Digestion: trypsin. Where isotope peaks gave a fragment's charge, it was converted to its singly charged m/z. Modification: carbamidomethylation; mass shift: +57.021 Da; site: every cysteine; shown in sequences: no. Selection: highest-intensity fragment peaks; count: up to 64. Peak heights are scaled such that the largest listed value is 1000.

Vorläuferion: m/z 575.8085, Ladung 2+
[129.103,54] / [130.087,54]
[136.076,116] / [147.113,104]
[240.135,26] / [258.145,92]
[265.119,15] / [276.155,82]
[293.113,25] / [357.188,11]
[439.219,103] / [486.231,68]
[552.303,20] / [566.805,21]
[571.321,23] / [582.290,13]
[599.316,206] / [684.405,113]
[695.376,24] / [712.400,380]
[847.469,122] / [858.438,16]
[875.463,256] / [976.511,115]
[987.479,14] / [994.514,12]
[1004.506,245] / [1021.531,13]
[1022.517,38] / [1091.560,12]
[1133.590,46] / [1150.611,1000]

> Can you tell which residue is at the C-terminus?
The residue is lysine (K).

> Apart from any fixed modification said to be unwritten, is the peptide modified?
No, none.

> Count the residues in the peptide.
Residue count: 9.

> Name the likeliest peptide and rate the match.
RAEEIIYEK
Estimated probability: 99%

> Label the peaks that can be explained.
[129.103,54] [y1-H2O] / [130.087,54] [y1-NH3]
[136.076,116] [imm(Y)] / [147.113,104] [y1]
[240.135,26] [n/a] / [258.145,92] [y2-H2O]
[265.119,15] [int. YE-CO] / [276.155,82] [y2]
[293.113,25] [int. YE] / [357.188,11] [b3]
[439.219,103] [y3] / [486.231,68] [b4]
[552.303,20] [y4] / [566.805,21] [parent-H2O(2+)]
[571.321,23] [a5] / [582.290,13] [b5-NH3]
[599.316,206] [b5] / [684.405,113] [a6]
[695.376,24] [b6-NH3] / [712.400,380] [b6]
[847.469,122] [a7] / [858.438,16] [b7-NH3]
[875.463,256] [b7] / [976.511,115] [a8]
[987.479,14] [b8-NH3] / [994.514,12] [y8]
[1004.506,245] [b8] / [1021.531,13] [n/a]
[1022.517,38] [n/a] / [1091.560,12] [n/a]
[1133.590,46] [n/a] / [1150.611,1000] [parent]

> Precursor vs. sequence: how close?
The theoretical m/z is 575.8088, which gives an error of -0.5 ppm.